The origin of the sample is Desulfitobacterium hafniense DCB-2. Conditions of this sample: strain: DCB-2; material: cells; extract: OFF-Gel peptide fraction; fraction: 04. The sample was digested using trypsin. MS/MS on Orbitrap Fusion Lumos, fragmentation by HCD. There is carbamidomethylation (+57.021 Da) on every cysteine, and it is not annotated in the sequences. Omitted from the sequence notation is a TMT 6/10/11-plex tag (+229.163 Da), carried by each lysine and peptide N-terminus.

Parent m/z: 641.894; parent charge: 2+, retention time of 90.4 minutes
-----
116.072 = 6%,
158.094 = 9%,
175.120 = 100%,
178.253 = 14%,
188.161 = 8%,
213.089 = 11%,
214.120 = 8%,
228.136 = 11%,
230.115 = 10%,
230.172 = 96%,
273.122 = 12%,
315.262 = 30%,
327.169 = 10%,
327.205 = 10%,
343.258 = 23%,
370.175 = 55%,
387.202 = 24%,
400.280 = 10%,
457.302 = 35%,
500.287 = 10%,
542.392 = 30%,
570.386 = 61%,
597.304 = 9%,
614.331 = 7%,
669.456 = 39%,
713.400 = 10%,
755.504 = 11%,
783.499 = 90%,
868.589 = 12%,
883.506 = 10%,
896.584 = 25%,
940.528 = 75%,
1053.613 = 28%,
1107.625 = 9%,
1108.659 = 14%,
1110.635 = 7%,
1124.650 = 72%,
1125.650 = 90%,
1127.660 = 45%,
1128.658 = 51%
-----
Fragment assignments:
- 175.120: y1
- 387.202: y3
- 500.287: y4
- 614.331: y5
- 713.400: y6
- 883.506: y8
- 940.528: y9
- 343.258: b1
- 400.280: b2
- 457.302: b3
- 570.386: b4
- 669.456: b5
- 783.499: b6
- 896.584: b7
- 1108.659: b9
- 158.094: y1-NH3
- 273.122: y2-NH3
- 370.175: y3-NH3
- 597.304: y5-NH3
- 315.262: a1
- 542.392: a4
- 755.504: a6
- 868.589: a7
- 213.089: internal PD
- 214.120: internal VN
- 228.136: internal NL
- 327.205: internal IVN
- 230.172: cleaved tag
Call: IGGIVNLPDR
Confidence: 99%
Other candidates: none
PTMs: only the fixed ones | Molecular formula: C54[13C]4H100N15[15N]O16 | Calculated monoisotopic mass: 1281.7608 Da | Backbone bonds with an ion: 8 of 9 | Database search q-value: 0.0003 | Source protein: CheW protein (Dhaf_4120, B8FTN7) | Location: 119-128 | Species: Desulfitobacterium hafniense | Termini: one end was not made by the enzyme | Residues the ladder does not order: P8-D9